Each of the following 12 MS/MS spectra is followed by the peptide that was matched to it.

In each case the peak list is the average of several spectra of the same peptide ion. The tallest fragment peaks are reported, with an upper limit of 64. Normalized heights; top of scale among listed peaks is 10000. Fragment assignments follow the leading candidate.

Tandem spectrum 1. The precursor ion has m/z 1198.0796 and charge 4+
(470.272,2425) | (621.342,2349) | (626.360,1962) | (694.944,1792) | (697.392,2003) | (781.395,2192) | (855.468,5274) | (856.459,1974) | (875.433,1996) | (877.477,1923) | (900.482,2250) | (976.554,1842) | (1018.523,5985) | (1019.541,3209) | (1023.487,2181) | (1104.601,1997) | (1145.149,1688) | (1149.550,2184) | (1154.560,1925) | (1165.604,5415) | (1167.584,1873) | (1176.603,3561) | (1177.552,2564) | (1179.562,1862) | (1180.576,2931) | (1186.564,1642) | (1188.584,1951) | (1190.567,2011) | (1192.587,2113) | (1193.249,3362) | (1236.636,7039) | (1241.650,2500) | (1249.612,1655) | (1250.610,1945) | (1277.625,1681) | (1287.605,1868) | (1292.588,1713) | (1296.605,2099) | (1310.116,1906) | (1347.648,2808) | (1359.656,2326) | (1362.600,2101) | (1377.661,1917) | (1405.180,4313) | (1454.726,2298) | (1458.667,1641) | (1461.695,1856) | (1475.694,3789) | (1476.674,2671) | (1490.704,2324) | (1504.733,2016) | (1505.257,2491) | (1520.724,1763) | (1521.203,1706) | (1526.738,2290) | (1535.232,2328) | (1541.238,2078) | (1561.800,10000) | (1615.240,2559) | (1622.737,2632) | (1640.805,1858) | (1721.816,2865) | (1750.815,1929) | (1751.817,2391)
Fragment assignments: 470.272 is y4; 626.360 is y6 +GV; 697.392 is y7 +A; 855.468 is y9 +SA; 1018.523 is y10 +Y; 1165.604 is y11 +F; 1236.636 is y12 +A; 1561.800 is y15 +PDI; 781.395 is y15++; 1721.816 is y16 +C[+57.0215]; 1177.552 is b11; 1362.600 is b13 +NA; 1475.694 is b14 +I; 1622.737 is b15 +F; 1750.815 is b16 +K; 1023.487 is b27+++; 1458.667 is b14-NH3; 1167.584 is b21-NH3++; 856.459 is y9 13C; 1019.541 is y10 13C; 1476.674 is b14 13C; 1751.817 is b16 13C
Peptide call: AFLC[+57.0215]GGEFHASNAIFKPIDFQQTLNNFC[+57.0215]PDIAFYSAAGVHVSK
Posterior probability: 90%
Other candidates: n/a
Elemental formula: C219H318N56O62S2; Bonds covered: 14 of 42; Residues the ladder does not order: A1-S11, N12-A13, P17-F27, P29-I31, S35-A36, G38-V39, H40-K43

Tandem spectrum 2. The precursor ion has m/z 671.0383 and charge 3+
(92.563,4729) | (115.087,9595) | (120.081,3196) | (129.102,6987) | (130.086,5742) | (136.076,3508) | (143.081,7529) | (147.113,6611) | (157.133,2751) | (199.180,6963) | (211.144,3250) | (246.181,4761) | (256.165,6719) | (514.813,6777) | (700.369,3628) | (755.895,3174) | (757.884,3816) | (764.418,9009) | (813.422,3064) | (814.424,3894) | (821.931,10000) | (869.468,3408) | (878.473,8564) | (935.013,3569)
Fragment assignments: 147.113 is y1 +K; 246.181 is y2 +V; 514.813 is y8++; 764.418 is y13++; 821.931 is y14++ +D; 878.473 is y15++ +I; 935.013 is y16++ +L; 143.081 is b2 +AA; 256.165 is b3 +L; 700.369 is b7; 129.102 is y1-H2O; 130.086 is y1-NH3; 813.422 is y14-NH3++; 869.468 is y15-H2O++; 115.087 is a2
Peptide call: AALIDCLAPDRRVEIEVK
Posterior probability: 90%
Other candidates: n/a
Elemental formula: C87H151N25O27S; Bonds covered: 8 of 17; Residues the ladder does not order: C6-L7, A8-D10, R11-E16

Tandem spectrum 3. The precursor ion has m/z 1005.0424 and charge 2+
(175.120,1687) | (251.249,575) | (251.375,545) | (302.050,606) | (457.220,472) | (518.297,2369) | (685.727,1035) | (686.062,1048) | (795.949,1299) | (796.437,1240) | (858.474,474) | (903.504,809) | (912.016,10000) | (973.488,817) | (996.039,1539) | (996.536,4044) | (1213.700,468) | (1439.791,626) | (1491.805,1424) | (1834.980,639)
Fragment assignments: 175.120 is y1 +R; 518.297 is y4 +ITE; 858.474 is y7 +PKD; 1213.700 is y10 +NLK; 1439.791 is y12 +PE; 912.016 is y15++ +NRL; 457.220 is b4; 1491.805 is b13; 1834.980 is b16 +ITE; 903.504 is y15-NH3++; 996.039 is precursor-H2O++; 996.536 is precursor-NH3++
Peptide call: ADNRLPENLKPKDITER
Posterior probability: 90%
Other candidates: n/a
Elemental formula: C85H145N27O29; Bonds covered: 7 of 16; Residues the ladder does not order: A1-D2, N3-R4, P6-E7, N8-K10, P11-D13, I14-E16

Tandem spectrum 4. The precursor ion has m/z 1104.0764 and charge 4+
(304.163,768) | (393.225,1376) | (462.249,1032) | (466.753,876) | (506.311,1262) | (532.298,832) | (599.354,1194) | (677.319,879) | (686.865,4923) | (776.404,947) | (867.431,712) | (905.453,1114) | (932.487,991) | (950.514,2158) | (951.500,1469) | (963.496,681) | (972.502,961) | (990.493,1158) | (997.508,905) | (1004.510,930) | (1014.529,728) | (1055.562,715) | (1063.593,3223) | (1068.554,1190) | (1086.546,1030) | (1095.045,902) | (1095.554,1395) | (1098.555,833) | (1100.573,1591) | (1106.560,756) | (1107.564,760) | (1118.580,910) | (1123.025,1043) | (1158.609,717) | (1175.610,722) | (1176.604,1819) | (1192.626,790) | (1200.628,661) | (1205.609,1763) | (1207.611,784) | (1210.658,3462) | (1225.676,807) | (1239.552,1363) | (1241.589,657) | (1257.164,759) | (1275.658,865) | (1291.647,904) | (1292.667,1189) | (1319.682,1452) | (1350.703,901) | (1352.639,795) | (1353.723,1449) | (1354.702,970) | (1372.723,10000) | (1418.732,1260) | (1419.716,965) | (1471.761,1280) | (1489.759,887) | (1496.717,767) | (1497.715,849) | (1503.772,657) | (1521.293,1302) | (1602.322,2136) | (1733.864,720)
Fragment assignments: 462.249 is y3 +WTR; 776.404 is y6 +AKD; 905.453 is y7 +E; 1004.510 is y8 +V; 1176.604 is y10 +AT; 1275.658 is y11 +V; 1372.723 is y12 +P; 686.865 is y12++; 1471.761 is y13 +V; 1107.564 is y20++; 1489.759 is y28++; 1602.322 is y31++ +PAG; 1068.554 is y31+++; 393.225 is b4; 506.311 is b5 +L; 950.514 is b11; 1063.593 is b12 +I; 532.298 is b12++; 1210.658 is b13 +F; 1100.573 is b24++; 1200.628 is b26++ +SL; 1257.164 is b27++ +L; 1292.667 is b28++ +A; 1521.293 is b32++; 1014.529 is b32+++; 1158.609 is y10-H2O; 1354.702 is y12-H2O; 1055.562 is y19-NH3++; 1098.555 is y20-H2O++; 932.487 is b11-H2O; 466.753 is b11-H2O++; 1192.626 is b13-H2O
Peptide call: AIAHLGGSATAIFPAGGATGEHLVSLLADENVPVATVEAKDWTR
Posterior probability: 90%
Other candidates: n/a
Elemental formula: C196H310N54O62; Bonds covered: 18 of 43; Residues the ladder does not order: A1-H4, G6-A11, P14-G16, G17-V24, S25-L26, D29-N31, A35-T36, A39-D41, W42-R44

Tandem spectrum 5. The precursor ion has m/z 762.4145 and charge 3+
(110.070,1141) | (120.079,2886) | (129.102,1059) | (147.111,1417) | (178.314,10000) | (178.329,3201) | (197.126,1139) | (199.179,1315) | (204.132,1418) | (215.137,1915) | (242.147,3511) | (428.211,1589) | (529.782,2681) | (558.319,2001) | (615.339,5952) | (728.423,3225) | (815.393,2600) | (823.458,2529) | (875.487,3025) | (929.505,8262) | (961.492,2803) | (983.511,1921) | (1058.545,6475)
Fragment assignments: 147.111 is y1 +K; 204.132 is y2 +G; 558.319 is y6; 615.339 is y7 +G; 728.423 is y8 +L; 875.487 is y9 +F; 823.458 is y16++; 929.505 is y18++ +PN[+0.9840]; 242.147 is b3 +AGL; 428.211 is b5 +AD; 129.102 is y1-H2O; 120.079 is imm. F
Peptide call: AGLADPN[+0.9840]RPIGSFLFLGPTGVGK
Posterior probability: 90%
Other candidates: n/a
Elemental formula: C105H165N27O30; Bonds covered: 9 of 22; Residues the ladder does not order: A1-L3, A4-D5, P6-N7, R8-L14, P18-V21

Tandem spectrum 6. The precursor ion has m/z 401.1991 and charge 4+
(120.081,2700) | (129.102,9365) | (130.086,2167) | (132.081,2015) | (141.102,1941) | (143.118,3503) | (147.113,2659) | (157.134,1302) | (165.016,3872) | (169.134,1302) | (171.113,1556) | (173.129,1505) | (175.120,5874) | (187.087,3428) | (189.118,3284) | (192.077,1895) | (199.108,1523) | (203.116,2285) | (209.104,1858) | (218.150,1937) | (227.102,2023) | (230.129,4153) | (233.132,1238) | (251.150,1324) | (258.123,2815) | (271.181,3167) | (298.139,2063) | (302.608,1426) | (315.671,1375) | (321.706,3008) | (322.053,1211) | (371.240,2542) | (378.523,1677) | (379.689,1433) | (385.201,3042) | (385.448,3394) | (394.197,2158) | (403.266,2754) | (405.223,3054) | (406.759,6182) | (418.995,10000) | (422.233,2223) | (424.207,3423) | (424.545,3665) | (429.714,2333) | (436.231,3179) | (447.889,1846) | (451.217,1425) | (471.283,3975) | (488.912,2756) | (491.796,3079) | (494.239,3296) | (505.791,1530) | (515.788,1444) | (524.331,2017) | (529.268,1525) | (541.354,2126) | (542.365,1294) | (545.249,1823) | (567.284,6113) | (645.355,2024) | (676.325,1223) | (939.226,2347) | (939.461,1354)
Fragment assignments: 175.120 is y1 +R; 494.239 is y7++; 298.139 is b3 +AEP; 120.081 is imm. F
Peptide call: AEPLFGDEPWWVR
Posterior probability: 90%
Other candidates: n/a
Elemental formula: C77H104N18O20; Bonds covered: 3 of 12; Residues the ladder does not order: A1-P3, L4-G6, D7-V12

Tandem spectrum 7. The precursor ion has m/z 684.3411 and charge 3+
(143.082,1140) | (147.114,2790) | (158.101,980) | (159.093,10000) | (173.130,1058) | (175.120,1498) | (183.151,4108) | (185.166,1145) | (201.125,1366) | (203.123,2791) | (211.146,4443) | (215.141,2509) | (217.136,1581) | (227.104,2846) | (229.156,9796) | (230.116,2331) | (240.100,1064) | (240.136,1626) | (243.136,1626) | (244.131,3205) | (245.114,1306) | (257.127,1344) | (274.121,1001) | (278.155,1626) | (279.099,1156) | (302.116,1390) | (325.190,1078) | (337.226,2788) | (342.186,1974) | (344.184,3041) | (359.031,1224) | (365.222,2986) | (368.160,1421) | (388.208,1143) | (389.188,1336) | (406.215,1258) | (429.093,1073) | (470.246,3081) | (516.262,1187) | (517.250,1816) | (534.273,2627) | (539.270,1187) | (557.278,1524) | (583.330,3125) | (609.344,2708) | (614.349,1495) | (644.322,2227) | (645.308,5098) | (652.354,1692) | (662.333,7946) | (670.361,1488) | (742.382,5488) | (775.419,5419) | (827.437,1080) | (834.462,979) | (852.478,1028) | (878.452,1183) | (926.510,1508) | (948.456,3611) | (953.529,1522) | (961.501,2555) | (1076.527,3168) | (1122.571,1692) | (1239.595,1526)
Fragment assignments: 147.114 is y1 +K; 278.155 is y2 +M; 406.215 is y3 +Q; 534.273 is y4 +Q; 662.333 is y5 +Q; 775.419 is y6 +I; 961.501 is y7 +W; 1076.527 is y8 +D; 1239.595 is y9 +Y; 143.082 is b2 +AA; 240.136 is b3 +P; 388.208 is y3-H2O; 389.188 is y3-NH3; 516.262 is y4-H2O; 517.250 is y4-NH3; 645.308 is y5-NH3; 342.186 is internal PLM; 470.246 is internal PLMQ; 557.278 is internal PLMQS; 670.361 is internal PLMQSL; 159.093 is imm. W
Peptide call: AAPLMQSLYDWIQQQMK
Posterior probability: 99%
Other candidates: n/a
Elemental formula: C92H143N23O26S2; Bonds covered: 11 of 16; Residues the ladder does not order: L4-L8

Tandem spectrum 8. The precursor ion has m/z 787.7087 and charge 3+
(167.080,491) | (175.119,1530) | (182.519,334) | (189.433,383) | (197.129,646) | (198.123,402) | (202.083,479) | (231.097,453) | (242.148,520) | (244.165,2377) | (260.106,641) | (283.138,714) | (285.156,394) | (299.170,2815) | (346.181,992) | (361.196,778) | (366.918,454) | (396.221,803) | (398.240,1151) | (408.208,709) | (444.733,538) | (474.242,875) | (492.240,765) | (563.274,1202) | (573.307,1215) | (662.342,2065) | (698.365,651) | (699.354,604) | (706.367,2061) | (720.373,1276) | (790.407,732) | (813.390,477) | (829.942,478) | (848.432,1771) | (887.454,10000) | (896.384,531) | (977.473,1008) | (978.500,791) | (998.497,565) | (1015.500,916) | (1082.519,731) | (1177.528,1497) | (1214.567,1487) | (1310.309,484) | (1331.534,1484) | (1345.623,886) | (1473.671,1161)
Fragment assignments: 175.119 is y1 +R; 361.196 is y2 +W; 492.240 is y3 +M; 563.274 is y4 +A; 662.342 is y5 +V; 790.407 is y6 +Q; 887.454 is y7 +P; 1015.500 is y8 +Q; 242.148 is b3 +AGL; 299.170 is b4 +G; 698.365 is b7 +YVH; 813.390 is b8 +N[+0.9840]; 998.497 is y8-NH3; 1082.519 is b11-H2O; 260.106 is internal MQ; 396.221 is internal PQVA
Peptide call: AGLGYVHN[+0.9840]SLSN[+0.9840]MQPQVAMWR
Posterior probability: 98%
Other candidates: n/a
Elemental formula: C103H157N29O31S2; Bonds covered: 12 of 20; Residues the ladder does not order: A1-L3, Y5-H7, S9-M13

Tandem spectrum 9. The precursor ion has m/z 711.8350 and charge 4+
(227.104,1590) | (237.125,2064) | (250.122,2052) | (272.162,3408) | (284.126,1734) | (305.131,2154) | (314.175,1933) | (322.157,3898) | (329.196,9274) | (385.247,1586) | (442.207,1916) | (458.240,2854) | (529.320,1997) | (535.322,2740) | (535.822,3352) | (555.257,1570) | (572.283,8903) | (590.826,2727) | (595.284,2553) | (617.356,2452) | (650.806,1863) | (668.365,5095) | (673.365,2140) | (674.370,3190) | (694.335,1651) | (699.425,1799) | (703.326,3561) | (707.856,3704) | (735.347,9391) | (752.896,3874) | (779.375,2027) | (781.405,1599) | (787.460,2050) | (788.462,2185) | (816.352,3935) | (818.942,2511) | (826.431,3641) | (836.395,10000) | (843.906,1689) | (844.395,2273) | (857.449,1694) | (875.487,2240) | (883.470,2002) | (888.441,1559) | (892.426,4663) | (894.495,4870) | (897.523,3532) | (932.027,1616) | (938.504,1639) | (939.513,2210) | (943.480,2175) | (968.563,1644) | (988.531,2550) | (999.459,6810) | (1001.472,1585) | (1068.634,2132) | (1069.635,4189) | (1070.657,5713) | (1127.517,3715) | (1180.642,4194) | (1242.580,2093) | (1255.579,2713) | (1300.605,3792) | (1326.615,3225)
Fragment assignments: 329.196 is y3 +PGR; 458.240 is y4 +E; 572.283 is y5 +N; 735.347 is y6 +Y; 836.395 is y7 +T; 999.459 is y8 +Y; 1127.517 is y10 +GA; 1255.579 is y12 +GA; 1326.615 is y13 +A; 442.207 is b5; 816.352 is b9; 1242.580 is b14; 555.257 is y5-NH3; 284.126 is internal EPG
Peptide call: AGNAQTTGDLAGANYIAGAGAYTYNEPGR
Posterior probability: 90%
Other candidates: n/a
Elemental formula: C121H182N36O44; Bonds covered: 12 of 28; Residues the ladder does not order: A1-Q5, T6-D9, L10-N14, Y15-I16, G18-A19, G20-A21, P27-R29

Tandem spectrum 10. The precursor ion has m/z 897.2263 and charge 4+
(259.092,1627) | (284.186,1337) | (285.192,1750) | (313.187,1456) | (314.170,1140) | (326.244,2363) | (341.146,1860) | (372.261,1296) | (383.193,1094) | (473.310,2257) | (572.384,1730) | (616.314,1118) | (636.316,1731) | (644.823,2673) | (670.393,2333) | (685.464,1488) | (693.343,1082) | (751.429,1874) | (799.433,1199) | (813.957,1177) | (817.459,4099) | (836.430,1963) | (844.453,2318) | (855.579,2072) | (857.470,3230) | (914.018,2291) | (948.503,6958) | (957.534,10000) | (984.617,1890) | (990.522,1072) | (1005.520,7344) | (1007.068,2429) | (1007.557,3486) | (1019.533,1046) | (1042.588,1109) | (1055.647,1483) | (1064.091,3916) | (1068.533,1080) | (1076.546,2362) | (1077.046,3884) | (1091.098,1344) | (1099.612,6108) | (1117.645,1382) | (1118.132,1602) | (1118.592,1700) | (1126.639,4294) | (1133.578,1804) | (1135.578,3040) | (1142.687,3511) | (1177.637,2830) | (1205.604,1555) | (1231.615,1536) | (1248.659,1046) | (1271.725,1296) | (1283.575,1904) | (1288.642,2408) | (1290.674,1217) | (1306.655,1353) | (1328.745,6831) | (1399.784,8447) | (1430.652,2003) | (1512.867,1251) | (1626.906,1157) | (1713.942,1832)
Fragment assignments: 372.261 is y3 +KPK; 473.310 is y4 +T; 572.384 is y5 +V; 685.464 is y6 +L; 855.579 is y8 +GL; 984.617 is y9 +E; 1055.647 is y10 +A; 1142.687 is y11 +S; 1271.725 is y12 +E; 1328.745 is y13 +G; 1399.784 is y14 +A; 1512.867 is y15 +I; 1626.906 is y16 +N; 813.957 is y16++; 1713.942 is y17 +S; 857.470 is y17++; 914.018 is y18++ +L; 957.534 is y19++ +S; 1007.068 is y20++ +V; 313.187 is b4; 670.393 is b7 +KTQ; 817.459 is b8 +F; 948.503 is b9 +M; 1005.520 is b10 +G; 1231.615 is b12 +PE; 616.314 is b12++; 1288.642 is b13 +G; 644.823 is b13++; 1091.098 is y22-H2O++; 636.316 is b13-NH3++; 285.192 is a4; 326.244 is internal LLV; 341.146 is internal GPEG; 383.193 is internal PEGV; 1007.557 is y20++ 13C
Peptide call: AAGLKTQFMGPEGVAN[+0.9840]VSLSNIAGESAEGLLVTKPK
Posterior probability: 99%
Other candidates: n/a
Elemental formula: C157H261N41O52S; Bonds covered: 24 of 35; Residues the ladder does not order: A1-L4, K5-Q7, P11-E12, V14-N16, G29-L30, K34-K36

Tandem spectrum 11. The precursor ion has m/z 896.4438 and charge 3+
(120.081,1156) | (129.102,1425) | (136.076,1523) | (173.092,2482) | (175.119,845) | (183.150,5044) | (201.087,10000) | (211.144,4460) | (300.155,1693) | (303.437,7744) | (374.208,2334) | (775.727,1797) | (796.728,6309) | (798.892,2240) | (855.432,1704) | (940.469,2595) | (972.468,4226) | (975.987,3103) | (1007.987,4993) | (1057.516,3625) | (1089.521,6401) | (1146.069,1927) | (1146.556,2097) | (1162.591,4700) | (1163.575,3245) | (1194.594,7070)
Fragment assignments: 175.119 is y1 +R; 798.892 is y14++; 855.432 is y15++ +L; 972.468 is y17++ +SM[+15.9949]; 1007.987 is y18++ +A; 1089.521 is y19++ +Y; 1146.069 is y20++ +L; 1194.594 is y21++ +P; 796.728 is y21+++; 201.087 is b2 +AE; 300.155 is b3 +V; 940.469 is y17-CH4SO++; 975.987 is y18-CH4SO++; 1057.516 is y19-CH4SO++; 1162.591 is y21-CH4SO++; 173.092 is a2; 183.150 is internal PL-CO; 211.144 is internal PL; 374.208 is internal PLY; 136.076 is imm. Y; 1146.556 is y20++ 13C
Peptide call: AEVPLYASM[+15.9949]LTQAMDYDRILAGSR
Posterior probability: 90%
Other candidates: n/a
Elemental formula: C116H187N31O38S2; Bonds covered: 9 of 23; Residues the ladder does not order: A1-E2, S8-M9, T11-S23

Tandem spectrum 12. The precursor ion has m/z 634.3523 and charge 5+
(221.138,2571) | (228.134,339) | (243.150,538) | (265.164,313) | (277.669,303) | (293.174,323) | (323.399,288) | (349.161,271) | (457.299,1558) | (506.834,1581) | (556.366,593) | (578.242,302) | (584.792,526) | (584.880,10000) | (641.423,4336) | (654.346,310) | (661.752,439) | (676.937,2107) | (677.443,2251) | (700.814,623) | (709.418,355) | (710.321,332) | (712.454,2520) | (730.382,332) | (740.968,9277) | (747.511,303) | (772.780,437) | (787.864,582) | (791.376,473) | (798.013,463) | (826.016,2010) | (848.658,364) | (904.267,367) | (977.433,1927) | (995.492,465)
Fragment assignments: 457.299 is y8++; 506.834 is y9++ +V; 556.366 is y10++ +V; 584.880 is y11++ +G; 641.423 is y12++ +I; 676.937 is y13++ +A; 712.454 is y14++ +A; 740.968 is y15++ +G; 826.016 is y17++ +GI; 578.242 is b5; 977.433 is b8 +REN; 787.864 is b14++; 700.814 is b12-H2O++; 228.134 is internal GIG; 677.443 is y13++ 13C
Peptide call: ADEYVRENPWTGVGIGAAIGVVLGVLLSRR
Posterior probability: 90%
Other candidates: n/a
Elemental formula: C142H231N41O41; Bonds covered: 12 of 29; Residues the ladder does not order: A1-V5, R6-N8, P9-V13, L23-R30

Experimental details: organism=Escherichia coli. Which fragmentation method? HCD.